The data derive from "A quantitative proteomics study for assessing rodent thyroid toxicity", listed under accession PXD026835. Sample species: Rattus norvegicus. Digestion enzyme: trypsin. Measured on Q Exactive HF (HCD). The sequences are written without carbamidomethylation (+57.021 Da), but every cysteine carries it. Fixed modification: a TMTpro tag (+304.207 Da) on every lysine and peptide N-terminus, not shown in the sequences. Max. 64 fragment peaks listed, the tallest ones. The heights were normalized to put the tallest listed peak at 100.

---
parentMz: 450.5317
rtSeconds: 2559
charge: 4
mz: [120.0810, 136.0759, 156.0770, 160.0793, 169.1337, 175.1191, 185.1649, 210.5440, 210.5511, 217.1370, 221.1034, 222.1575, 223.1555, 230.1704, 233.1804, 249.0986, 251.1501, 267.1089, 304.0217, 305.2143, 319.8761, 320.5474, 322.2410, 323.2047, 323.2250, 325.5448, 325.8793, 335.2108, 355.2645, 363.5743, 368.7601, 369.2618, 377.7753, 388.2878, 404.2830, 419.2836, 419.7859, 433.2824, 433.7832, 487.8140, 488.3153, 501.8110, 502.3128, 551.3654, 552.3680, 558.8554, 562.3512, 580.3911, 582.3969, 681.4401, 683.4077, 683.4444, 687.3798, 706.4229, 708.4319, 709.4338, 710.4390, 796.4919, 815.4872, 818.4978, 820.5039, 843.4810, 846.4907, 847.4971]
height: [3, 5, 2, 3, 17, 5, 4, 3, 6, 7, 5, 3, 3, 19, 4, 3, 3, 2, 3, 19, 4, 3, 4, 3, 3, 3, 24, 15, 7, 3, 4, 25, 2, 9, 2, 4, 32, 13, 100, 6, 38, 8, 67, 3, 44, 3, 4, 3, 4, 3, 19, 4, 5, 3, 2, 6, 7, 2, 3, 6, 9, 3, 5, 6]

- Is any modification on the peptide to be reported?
  No, there is none to report.

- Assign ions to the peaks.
  - 223.1555: int(HL-CO)
- 249.0986: int(EH-H2O)
- 251.1501: int(HL)
- 267.1089: int(EH)
- 305.2143: tag ion
- 335.2108: b3+++
- 369.2618: b1++
- 433.7832: b2++
- 502.3128: b3++
- 552.3680: y2
- 558.8554: b4++
- 683.4077: y3
- 796.4919: y4

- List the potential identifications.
  - KEHLMTK [98%]

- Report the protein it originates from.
  11-beta-hydroxysteroid dehydrogenase 1 (Hsd11b1, P16232), residues 195 to 201 (not unique: other genes encoding it, 1).